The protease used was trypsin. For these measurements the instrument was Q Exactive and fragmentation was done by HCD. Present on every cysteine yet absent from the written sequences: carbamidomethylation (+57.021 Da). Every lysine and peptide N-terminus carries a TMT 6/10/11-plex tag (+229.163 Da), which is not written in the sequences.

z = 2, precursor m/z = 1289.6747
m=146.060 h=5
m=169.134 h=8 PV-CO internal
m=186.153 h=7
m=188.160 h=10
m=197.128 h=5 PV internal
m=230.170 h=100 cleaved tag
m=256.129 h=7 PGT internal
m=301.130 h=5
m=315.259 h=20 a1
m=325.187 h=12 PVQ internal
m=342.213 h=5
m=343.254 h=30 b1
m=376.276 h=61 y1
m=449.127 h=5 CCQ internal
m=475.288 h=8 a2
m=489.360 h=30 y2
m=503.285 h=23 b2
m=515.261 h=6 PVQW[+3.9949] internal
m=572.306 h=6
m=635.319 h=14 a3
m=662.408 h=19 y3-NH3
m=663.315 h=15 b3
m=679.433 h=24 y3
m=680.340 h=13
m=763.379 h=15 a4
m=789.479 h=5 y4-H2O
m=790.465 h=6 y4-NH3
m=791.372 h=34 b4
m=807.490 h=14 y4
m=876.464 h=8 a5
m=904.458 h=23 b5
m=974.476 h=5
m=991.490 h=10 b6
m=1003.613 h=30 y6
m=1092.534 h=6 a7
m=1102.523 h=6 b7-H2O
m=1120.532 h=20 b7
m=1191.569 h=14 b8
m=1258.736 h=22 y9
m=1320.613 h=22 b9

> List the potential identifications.
  LCCQLSEAEPGTPVQW[+3.9949]LK 90%